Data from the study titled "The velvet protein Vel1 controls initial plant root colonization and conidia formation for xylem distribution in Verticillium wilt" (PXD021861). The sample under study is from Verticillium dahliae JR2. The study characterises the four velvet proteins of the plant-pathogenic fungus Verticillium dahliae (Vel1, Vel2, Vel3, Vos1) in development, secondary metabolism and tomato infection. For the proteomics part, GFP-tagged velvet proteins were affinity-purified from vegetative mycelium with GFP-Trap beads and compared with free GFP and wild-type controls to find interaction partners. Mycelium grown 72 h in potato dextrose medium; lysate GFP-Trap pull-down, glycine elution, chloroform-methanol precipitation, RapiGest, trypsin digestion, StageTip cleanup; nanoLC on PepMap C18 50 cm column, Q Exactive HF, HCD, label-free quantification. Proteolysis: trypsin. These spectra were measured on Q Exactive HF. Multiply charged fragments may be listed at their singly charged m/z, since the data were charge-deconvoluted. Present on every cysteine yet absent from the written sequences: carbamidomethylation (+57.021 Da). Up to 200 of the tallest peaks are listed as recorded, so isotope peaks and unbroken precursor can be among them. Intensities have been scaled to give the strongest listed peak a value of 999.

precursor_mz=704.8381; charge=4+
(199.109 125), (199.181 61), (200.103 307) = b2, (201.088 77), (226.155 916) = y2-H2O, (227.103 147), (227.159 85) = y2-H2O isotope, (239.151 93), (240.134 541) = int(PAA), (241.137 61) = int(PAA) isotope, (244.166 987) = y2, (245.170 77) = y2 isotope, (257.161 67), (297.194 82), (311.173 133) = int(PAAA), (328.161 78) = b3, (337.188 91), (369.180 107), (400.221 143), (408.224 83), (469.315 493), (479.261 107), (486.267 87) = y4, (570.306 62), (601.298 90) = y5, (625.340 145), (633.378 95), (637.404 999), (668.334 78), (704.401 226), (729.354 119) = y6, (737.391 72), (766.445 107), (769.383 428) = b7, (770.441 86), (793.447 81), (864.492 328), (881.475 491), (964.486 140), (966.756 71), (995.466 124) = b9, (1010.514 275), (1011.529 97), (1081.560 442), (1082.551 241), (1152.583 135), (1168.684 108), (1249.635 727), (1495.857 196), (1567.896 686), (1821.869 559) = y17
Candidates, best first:
1. AQQKPSEPEPVARPAAADDEQDNQPK (90%)
Bond coverage: 8 of 25; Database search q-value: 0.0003; Neutral mass: 2815.323 Da